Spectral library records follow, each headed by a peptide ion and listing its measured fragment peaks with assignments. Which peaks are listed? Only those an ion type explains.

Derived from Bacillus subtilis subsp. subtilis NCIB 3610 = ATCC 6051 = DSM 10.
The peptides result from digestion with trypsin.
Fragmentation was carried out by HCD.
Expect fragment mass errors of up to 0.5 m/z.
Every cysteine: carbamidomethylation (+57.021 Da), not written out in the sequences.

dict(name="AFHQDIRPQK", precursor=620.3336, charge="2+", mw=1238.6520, mz=[219.15, 257.14, 328.10, 338.14, 356.20, 357.27, 372.14, 456.20, 484.12, 485.12, 511.39, 528.27, 581.19, 584.96, 599.33, 641.29, 642.35, 712.27, 756.40, 757.39, 868.58, 884.46, 885.59, 1021.52, 1022.62], intensity=[27, 22, 132, 165, 327, 54, 140, 55, 59, 26, 1000, 103, 26, 163, 164, 390, 94, 31, 356, 93, 121, 469, 127, 118, 43], assignment=["b2", "y2-18", "a3", "b3-18", "b3", "b3 iso1", "y3", "a4", "b4", "b4 iso1", "y8^2", "y4", "b5-18", "y9^2", "b5", "y5", "y5 iso1", "b6", "y6", "y6 iso1", "b7", "y7", "y7 iso1", "y8", "y8 iso1"])
Posterior probability: 99%

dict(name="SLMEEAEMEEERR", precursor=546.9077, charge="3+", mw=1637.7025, mz=[201.10, 313.22, 460.16, 525.31, 589.91, 654.45, 718.25, 719.96], intensity=[119, 168, 44, 156, 276, 401, 34, 1000], assignment=["b2", "y2-18", "y3", "y8^2", "y9^2", "y10^2", "y5", "y11^2"])
Posterior probability: 99%

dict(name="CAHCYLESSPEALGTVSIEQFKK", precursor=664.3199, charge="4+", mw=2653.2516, mz=[258.07, 275.22, 346.67, 369.18, 422.13, 468.13, 516.50, 528.97, 530.02, 550.17, 625.29, 661.28, 679.29, 680.35, 692.14, 693.15, 725.61, 773.80, 792.31, 805.20, 806.28, 879.41, 880.49, 934.20, 935.31, 1079.51, 1136.57, 1137.58, 1143.43], intensity=[229, 195, 176, 390, 271, 421, 990, 488, 157, 321, 175, 564, 550, 165, 1000, 327, 284, 736, 271, 943, 219, 848, 408, 395, 238, 166, 663, 433, 272], assignment=["y2-17", "y2", "b5^2", "b3", "y3", "b7^2", "y14^3", "b4", "b4 iso1", "y4", "y11^2", "y12^2 or y5-18", "y5", "y5 iso1", "b5", "b5 iso1", "y13^2", "y14^2", "y6", "b6", "b6 iso1", "y7", "y7 iso1", "b7", "b7 iso1", "y9", "y10", "y10 iso1", "y20^2"])
Posterior probability: 99%

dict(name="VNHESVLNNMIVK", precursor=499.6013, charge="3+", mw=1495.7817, mz=[246.15, 351.09, 359.20, 480.20, 567.11, 568.13, 586.21, 604.15, 666.20, 667.27, 699.20, 718.24, 719.44, 831.38], intensity=[434, 270, 328, 203, 453, 173, 1000, 355, 518, 183, 534, 819, 264, 240], assignment=["y2", "b3", "y3", "b4", "b5", "b5 iso1", "y5-18", "y5", "b6", "b6 iso1", "y12^2", "y6", "y6 iso1", "y7"])
Posterior probability: 99%

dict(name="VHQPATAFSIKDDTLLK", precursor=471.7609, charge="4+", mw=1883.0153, mz=[237.09, 242.12, 260.19, 365.14, 366.07, 373.17, 457.23, 467.33, 474.22, 516.96, 589.29, 590.21, 590.91, 625.97, 676.26, 704.30, 832.40, 833.52], intensity=[367, 130, 340, 1000, 174, 161, 106, 385, 143, 506, 102, 500, 367, 406, 266, 261, 333, 101], assignment=["b2", "y2-18", "y2", "b3", "b3 iso1", "y3", "y4-17", "precursor-18^4", "y4", "y9^2", "y5", "y10^2", "b11^2", "y11^2", "y12^2", "y6", "y7", "y7 iso1"])
Posterior probability: 99%

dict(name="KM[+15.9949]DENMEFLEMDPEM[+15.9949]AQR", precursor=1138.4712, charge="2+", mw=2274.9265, mz=[276.10, 303.30, 357.13, 374.14, 391.12, 520.15, 521.15, 522.23, 617.15, 634.17, 747.26, 765.14, 766.31, 877.28, 993.34, 994.33, 1041.34, 1042.50, 1122.49, 1123.34, 1154.40], intensity=[41, 87, 55, 156, 87, 56, 119, 56, 98, 54, 1000, 98, 61, 42, 159, 95, 100, 67, 167, 127, 38], assignment=["b2", "y2", "y3-17", "y3", "b3", "b4", "y4", "y4 iso1", "b5-17", "b5", "y6", "b6", "b6 iso1", "b7-17", "y8", "y8 iso1", "b8", "b8 iso1", "y9", "y9 iso1", "b9"])
Posterior probability: 99%